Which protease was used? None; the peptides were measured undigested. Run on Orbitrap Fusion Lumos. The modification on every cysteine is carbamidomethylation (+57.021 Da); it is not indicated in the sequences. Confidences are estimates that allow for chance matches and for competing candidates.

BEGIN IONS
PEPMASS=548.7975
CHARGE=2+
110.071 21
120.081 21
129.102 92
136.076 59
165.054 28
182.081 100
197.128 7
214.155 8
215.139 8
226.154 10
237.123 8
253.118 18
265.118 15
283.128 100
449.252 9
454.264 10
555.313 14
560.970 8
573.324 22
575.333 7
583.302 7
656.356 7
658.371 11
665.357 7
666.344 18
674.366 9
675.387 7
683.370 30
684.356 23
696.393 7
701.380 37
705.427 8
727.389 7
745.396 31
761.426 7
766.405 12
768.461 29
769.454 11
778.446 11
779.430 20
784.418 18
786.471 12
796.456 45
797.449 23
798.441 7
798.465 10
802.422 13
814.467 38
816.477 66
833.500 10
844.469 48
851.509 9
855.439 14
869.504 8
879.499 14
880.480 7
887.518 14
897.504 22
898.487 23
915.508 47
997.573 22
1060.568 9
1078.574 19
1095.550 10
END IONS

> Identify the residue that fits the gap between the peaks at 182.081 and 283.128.
The gap equals 101.047 and corresponds to threonine (T), which has a residue mass of 101.048.

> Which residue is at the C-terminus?
That is tyrosine (Y).

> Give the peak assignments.
y(1)	182.081
y(2)	283.128
Y immonium	136.076
b(8)	915.508
b(7)-H2O	796.456
b(7)	814.467
b(6)	701.380
b(6)-H2O	683.370
b(8)-NH3	898.487
b(6)-NH3	684.356
b(7)-NH3	797.449
b(8)-H2O	897.504
y(2)-H2O	265.118
a(8)	887.518
y(7)	855.439
a(7)	786.471
b(4)-NH3	454.264
b(8)-H2O 2+	449.252
a(2)	214.155
int TI	215.139
b(5)-NH3	583.302
int TI-H2O	197.128

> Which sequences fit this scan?
QLKTETITY - very high

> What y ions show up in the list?
y1, y2 and y7.